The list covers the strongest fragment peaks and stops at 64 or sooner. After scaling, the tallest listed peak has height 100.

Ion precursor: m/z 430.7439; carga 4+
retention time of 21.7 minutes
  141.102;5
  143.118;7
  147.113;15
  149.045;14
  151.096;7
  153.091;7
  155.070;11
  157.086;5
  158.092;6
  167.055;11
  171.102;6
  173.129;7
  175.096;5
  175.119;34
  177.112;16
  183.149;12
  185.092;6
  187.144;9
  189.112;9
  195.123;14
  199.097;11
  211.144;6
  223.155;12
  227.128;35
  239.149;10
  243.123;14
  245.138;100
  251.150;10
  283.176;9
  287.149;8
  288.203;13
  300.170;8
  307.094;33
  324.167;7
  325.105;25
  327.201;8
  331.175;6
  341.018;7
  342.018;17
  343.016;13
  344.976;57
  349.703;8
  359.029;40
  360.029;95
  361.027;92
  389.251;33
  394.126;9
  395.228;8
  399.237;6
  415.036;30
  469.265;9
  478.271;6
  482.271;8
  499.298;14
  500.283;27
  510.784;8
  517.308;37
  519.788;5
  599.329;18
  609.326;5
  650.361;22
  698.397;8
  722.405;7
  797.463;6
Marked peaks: 175.119 [y1 +R], 288.203 [y2 +I], 389.251 [y3 +T], 517.308 [y4 +Q], 482.271 [y13^3], 599.329 [b5], 300.170 [b5^2], 698.397 [b6 +V], 349.703 [b6^2], 797.463 [b7 +V], 399.237 [b7^2], 478.271 [b9^2 +GT], 158.092 [y1-NH3], 499.298 [y4-H2O], 500.283 [y4-NH3], 469.265 [b9-H2O^2], 519.788 [b10-H2O^2], 324.167 [internal-VSH]
Call: KFVSHVVGTTFQTIR
Probability: 0.99
Mods: none
Theoretical neutral mass: 1718.9468 Da
Explained intensity: 23%
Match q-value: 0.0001
Source protein: Eukaryotic translation initiation factor 3 subunit K (eIF3k, Q9W2D9)
Organism: Drosophila melanogaster
Precursor neutral mass: 1718.946 Da

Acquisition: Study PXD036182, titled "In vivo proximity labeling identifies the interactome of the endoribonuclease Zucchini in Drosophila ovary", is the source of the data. The sample under study is from Drosophila melanogaster. Conditions of this sample: material: ovary; genotype: transgenic Zucchini-TurboID; treatment: bait: Zucchini-TurboID; extract: streptavidin-enriched biotinylated peptides. Enzyme used for proteolysis: trypsin. Instrument used: Orbitrap Eclipse. Fragmentation used: HCD.